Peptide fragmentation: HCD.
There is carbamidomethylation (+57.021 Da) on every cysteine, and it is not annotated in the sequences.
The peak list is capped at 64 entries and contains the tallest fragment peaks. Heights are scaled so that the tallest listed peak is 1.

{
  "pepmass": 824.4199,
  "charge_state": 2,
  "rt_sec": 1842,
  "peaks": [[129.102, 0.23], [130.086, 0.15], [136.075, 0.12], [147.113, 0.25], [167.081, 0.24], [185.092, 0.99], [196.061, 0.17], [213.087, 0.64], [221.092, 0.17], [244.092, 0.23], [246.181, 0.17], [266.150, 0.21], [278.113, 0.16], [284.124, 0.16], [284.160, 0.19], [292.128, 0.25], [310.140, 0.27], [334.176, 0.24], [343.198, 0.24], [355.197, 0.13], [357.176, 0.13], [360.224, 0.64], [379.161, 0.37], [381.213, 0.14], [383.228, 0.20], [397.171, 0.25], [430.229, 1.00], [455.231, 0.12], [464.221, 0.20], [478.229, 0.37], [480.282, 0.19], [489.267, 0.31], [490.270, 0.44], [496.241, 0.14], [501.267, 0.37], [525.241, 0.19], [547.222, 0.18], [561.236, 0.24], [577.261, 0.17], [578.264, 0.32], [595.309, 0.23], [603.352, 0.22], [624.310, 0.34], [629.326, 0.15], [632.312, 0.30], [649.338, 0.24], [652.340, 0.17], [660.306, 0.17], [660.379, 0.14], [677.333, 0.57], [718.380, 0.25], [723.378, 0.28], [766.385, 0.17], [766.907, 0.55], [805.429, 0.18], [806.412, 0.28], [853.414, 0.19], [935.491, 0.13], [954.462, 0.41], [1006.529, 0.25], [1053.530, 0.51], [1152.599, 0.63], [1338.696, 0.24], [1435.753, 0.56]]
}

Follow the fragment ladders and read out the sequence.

The 2+ precursor at m/z 824.4199 corresponds to a neutral mass of 1646.825 Da.

Series: y; read from: C-terminus; start: water plus a proton (19.018):
y1 147.113: +128.095 = K
y? 430.229: +283.116 = possibly P + W
y? 501.267: +71.038 = A
y? 629.326: +128.059 = Q
y? 766.385: +137.059 = H
y? 853.414: +87.029 = S
y? 954.462: +101.048 = T
y? 1053.530: +99.068 = V
y? 1152.599: +99.069 = V
y? 1338.696: +186.097 = possibly W, or S + V
y? 1435.753: +97.057 = P
MH+ - last y ion: 212.08 = possibly D + P

The b series goes from the N-terminus, and its starting value is a proton (1.007):
b2 213.087: +212.080 = possibly D + P
b3 310.140: +97.053 = P
b4 397.171: +87.031 = S
b5 496.241: +99.070 = V
b6 595.309: +99.068 = V

Reading, N- to C-terminus: {212.080}PSVVVTSHQA{283.116}K (unresolved stretches are given as masses).

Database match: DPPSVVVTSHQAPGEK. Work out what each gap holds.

212.080 = DP (calculated 212.080)
283.116 = PGE (calculated 283.117)
The peptide's calculated mass is 1646.826 Da.

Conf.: 99%
Peak labels: y1-H2O+ 129.102 | y1-NH3+ 130.086 | y1+ 147.113 | a2+ 185.092 | b2+ 213.087 | internal-PSV-H2O 266.150 | internal-PGE 284.124 | internal-PSV 284.160 | b3-H2O+ 292.128 | b3+ 310.140 | b4-H2O+ 379.161 | internal-PPSV 381.213 | internal-PSVV 383.228 | b4+ 397.171 | y4+ 430.229 | b5-H2O+ 478.229 | internal-PPSVV 480.282 | b5+ 496.241 | y5+ 501.267 | b6+ 595.309 | y6+ 629.326 | y14++ 718.380 | y7+ 766.385 | y15++ 766.907 | y8+ 853.414 | y9+ 954.462 | y10+ 1053.530 | y11+ 1152.599 | y13+ 1338.696 | y14+ 1435.753